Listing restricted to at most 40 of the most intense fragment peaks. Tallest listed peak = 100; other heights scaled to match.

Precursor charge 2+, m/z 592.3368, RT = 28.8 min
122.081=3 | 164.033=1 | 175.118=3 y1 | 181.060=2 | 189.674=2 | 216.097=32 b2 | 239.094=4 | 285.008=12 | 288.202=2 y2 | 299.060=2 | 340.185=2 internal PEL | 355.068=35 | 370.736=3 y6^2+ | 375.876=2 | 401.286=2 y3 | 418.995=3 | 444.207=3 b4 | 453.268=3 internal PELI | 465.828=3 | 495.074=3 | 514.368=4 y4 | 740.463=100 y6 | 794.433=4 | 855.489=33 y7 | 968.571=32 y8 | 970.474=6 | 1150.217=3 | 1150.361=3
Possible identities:
1. SQIDPELILR (firm)
Modifications: none
Monoisotopic mass: 1182.6608 Da
Mass error: -1.5 ppm
Explained intensity: 71%
Backbone bonds with an ion: 7 of 9
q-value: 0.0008
Protein: Uncharacterized protein (SS50377_17593, V6LPZ0)
Protein positions: 301-310
Species: Spironucleus salmonicida

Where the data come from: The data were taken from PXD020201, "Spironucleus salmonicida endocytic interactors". Sample: Spironucleus salmonicida. Recorded for this sample: extract: native anti-HA co-immunoprecipitation eluate. Enzyme: trypsin. The instrument used was Orbitrap Fusion Lumos.